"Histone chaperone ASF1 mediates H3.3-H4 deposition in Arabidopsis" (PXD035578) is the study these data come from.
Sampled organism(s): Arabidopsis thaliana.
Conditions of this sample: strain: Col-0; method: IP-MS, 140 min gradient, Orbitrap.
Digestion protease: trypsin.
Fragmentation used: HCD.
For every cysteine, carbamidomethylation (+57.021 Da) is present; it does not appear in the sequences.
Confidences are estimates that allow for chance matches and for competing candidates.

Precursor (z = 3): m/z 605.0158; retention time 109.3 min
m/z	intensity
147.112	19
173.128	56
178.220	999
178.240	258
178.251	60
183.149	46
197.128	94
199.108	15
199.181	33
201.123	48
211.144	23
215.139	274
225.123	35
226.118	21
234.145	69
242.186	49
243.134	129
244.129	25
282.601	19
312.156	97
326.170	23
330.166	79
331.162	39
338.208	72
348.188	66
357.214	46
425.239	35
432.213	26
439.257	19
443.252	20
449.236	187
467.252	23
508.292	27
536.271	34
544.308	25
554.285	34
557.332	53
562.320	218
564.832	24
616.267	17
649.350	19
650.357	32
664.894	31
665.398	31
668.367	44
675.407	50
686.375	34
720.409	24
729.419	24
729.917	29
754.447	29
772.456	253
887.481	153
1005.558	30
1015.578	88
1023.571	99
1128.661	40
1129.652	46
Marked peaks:
mz,ion
215.139,a2
772.456,y7
562.320,y5
449.236,y4
887.481,y8
243.134,b2
1023.571,b9-H2O
312.156,internal LES-H2O
1015.578,y9
330.166,internal LES
338.208,y6++
234.145,y2
348.188,y3
173.128,internal SI-CO
675.407,y6
242.186,internal LK
201.123,internal SI
357.214,internal LKD
183.149,internal PI-CO
1128.661,y10
331.162,y3-NH3
225.123,y4++
554.285,b5-H2O
665.398,y12++ iso1
664.894,y12++
729.917,y13++ iso1
754.447,y7-H2O
508.292,y9++
432.213,y4-NH3
244.129,internal KD
544.308,y5-H2O
729.419,y13++
720.409,y13-H2O++
564.832,y10++
467.252,b4-H2O
211.144,internal PI
326.170,internal DPI
443.252,internal LLES
439.257,internal DPII
147.112,y1
Rank 1: ELLESILKDPIITNSK (very high)
Elemental formula: C81H141N19O27
Theoretical neutral mass: 1812.0244 Da
Precursor error: +0.6 ppm
Explained intensity: 59%
Cleavages seen: 13 of 15
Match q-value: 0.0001
Observed mass: 1812.026 Da
Residues whose order the peaks leave open: E1-L2, S5-I6